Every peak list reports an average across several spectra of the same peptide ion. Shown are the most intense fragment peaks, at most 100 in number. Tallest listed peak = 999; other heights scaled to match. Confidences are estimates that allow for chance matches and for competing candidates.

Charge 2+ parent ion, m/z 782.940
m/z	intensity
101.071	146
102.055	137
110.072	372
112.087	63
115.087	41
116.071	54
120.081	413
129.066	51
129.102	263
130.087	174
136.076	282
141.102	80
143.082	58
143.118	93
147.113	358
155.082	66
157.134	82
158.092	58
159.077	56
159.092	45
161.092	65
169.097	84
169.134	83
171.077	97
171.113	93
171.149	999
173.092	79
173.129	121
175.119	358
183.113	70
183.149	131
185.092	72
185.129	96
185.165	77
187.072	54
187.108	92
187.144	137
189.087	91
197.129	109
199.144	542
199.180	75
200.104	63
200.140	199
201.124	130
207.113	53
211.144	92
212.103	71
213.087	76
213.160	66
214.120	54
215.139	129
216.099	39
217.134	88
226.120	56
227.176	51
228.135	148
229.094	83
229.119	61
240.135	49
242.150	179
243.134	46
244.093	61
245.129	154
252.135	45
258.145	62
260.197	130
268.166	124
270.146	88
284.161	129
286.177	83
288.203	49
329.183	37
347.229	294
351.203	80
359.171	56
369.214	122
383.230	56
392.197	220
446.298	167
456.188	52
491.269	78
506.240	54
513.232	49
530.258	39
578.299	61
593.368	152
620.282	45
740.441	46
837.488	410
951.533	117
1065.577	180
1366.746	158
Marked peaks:
147.113,y_1 +K
260.197,y_2 +L
347.229,y_3 +S
446.298,y_4 +V
593.368,y_5 +F
740.441,y_6 +F
837.488,y_7 +P
951.533,y_8 +N
1065.577,y_9 +N
1366.746,y_12 +STL
199.144,b_2 +VV
286.177,b_3 +S
129.102,y_1-18
130.087,y_1-17
268.166,b_3-18
369.214,b_4-18
171.149,a_2
329.183,int(TLN)
359.171,int(NPF)
392.197,int(PFF)
491.269,int(PFFV)
506.240,int(NPFF)
578.299,int(PFFVS)
120.081,immonium F
Proposed peptide: VVSTLNNPFFVSLK
Estimated confidence: 0.99
Molecular formula: C74H117N17O20
Calculated monoisotopic mass: 1563.8661 Da
Protein: Ribose import binding protein RbsB (rbsB, P02925)
Location: 32-45
Species: Escherichia coli
Stretches of unproven order: T4-L5

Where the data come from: organism=Escherichia coli. Method used for fragmentation: HCD.